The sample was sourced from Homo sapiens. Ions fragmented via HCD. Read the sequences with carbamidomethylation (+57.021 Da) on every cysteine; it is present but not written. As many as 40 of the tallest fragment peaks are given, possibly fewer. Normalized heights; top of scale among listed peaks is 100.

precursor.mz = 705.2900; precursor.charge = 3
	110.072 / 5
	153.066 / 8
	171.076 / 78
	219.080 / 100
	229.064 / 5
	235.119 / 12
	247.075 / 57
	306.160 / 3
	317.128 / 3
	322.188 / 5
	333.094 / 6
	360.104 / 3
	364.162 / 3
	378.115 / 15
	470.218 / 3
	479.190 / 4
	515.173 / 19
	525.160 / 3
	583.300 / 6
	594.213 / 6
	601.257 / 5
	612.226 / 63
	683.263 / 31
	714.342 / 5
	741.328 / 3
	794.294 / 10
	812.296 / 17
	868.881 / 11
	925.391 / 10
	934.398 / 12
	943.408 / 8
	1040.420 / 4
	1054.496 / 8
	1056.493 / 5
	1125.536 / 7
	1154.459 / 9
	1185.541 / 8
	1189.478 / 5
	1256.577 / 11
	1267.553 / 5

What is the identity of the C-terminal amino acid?
D, aspartate.

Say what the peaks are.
{"515.173": "y4+", "612.226": "y5+", "683.263": "y6+", "925.391": "y8+", "1040.420": "y9+", "1154.459": "y10+", "1267.553": "y11+", "934.398": "y16++", "247.075": "b2+", "378.115": "b3+", "1189.478": "b10+", "868.881": "b15++", "594.213": "y5-H2O+", "794.294": "y7-H2O+", "229.064": "b2-H2O+", "360.104": "b3-H2O+", "219.080": "a2+", "235.119": "int PH", "317.128": "int MAN", "364.162": "int PHE", "470.218": "int ANFH", "479.190": "int PHED", "110.072": "immonium H"}

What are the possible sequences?
DMMANFHLNDLEAPHEDD
Conf.: 99%

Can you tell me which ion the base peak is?
It is a2+ at m/z 219.080: the first 2 residues (DM), charge 1+, minus CO.

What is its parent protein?
Ribosome quality control complex subunit TCF25 (TCF25, Q9BQ70), residues 651 to 668.

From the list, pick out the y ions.
y4, y5, y6, y8, y9, y10, y11 and y16.